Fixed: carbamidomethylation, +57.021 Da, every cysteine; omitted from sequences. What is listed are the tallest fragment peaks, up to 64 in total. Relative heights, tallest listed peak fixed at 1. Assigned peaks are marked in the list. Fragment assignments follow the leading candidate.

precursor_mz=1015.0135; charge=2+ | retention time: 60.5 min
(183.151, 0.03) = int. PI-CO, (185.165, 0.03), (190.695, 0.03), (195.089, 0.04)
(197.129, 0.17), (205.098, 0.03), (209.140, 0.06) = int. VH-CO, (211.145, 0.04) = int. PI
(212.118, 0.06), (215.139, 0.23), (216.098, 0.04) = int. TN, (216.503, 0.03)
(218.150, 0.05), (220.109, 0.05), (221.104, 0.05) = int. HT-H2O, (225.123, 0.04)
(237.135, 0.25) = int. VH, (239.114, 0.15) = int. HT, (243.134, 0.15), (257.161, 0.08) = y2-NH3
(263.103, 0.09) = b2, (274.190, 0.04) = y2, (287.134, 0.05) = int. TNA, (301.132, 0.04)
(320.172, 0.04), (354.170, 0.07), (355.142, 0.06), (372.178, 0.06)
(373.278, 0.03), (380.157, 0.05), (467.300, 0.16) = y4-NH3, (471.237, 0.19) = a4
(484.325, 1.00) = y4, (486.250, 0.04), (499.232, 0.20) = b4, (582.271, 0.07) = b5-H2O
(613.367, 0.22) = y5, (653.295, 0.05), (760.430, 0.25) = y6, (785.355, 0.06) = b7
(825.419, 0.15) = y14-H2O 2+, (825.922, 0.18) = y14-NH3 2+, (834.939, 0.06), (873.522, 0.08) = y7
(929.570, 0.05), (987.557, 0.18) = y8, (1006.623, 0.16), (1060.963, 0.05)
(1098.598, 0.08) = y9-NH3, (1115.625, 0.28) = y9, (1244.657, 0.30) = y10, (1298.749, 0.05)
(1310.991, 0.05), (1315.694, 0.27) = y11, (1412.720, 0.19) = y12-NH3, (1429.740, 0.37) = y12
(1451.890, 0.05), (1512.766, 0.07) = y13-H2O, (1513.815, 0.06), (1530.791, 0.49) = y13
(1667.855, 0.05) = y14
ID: FDVHTNAEQNLFEPIVR, probability 99%
Modifications: none | Chemical formula: C91H137N25O28 | Precursor error: +2.9 ppm | Intensity explained: 75% | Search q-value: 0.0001 | Residues the ladder does not order: F1-D2, P14-I15, V16-R17

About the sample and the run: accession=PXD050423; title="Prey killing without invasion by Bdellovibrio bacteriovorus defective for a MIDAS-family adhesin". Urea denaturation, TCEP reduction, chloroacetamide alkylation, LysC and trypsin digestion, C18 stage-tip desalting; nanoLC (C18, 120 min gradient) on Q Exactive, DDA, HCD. Conditions of this sample: organism: Escherichia coli prey with Bdellovibrio bacteriovorus predator; strain: B. bacteriovorus HD100 Δbd0875 on E. coli S17-1; material: empty bdelloplasts enriched by Percoll gradient; genotype: predator deletion of bd0875 (MIDAS adhesin). Proteolysis: trypsin. Mass spectrometer Q Exactive, fragmentation HCD.